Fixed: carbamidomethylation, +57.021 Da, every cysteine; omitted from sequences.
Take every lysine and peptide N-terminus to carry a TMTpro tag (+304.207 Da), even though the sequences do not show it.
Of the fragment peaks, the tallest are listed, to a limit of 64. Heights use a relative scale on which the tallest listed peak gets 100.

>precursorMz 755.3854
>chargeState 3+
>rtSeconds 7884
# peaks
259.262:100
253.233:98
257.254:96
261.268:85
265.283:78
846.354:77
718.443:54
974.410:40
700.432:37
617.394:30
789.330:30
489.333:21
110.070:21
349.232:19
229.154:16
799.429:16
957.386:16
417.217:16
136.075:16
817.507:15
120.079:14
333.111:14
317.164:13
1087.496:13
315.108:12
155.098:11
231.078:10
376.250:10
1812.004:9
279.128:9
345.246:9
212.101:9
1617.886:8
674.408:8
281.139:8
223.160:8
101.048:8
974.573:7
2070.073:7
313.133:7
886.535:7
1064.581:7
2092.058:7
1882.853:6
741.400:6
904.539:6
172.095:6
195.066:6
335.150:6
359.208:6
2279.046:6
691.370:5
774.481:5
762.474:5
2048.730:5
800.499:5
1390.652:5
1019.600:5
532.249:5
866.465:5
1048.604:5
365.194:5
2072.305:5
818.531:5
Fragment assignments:
  417.217 y4
  532.249 y5
  789.330 y7
  846.354 y8
  974.410 y9
  1087.496 y10
  376.250 b1
  489.333 b2
  617.394 b3
  718.443 b4
  817.507 b5
  904.539 b6
  1064.581 b7
  957.386 y9-NH3
  700.432 b4-H2O
  886.535 b6-H2O
Likeliest peptide: AIQTVSCLLQGPCDAGNR
Certainty: confident
Formula: C87[13C]7H159N27[15N]2O31S2
Calculated monoisotopic mass: 2263.1374 Da
Precursor error: -1.3 ppm
Explained intensity: 32%
Bonds covered: 13 of 17
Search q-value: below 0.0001
Measured neutral mass: 2263.134 Da

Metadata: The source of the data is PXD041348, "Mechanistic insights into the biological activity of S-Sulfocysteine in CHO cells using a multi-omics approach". Material from Cricetulus griseus was analysed. Recorded for this sample: run type: fraction series; strain: CHO-K1 GS; material: cells; extract: tryptic peptides, high pH reversed-phase fraction; fraction: fraction 4. The protease here was trypsin. The data come from timsTOF Pro.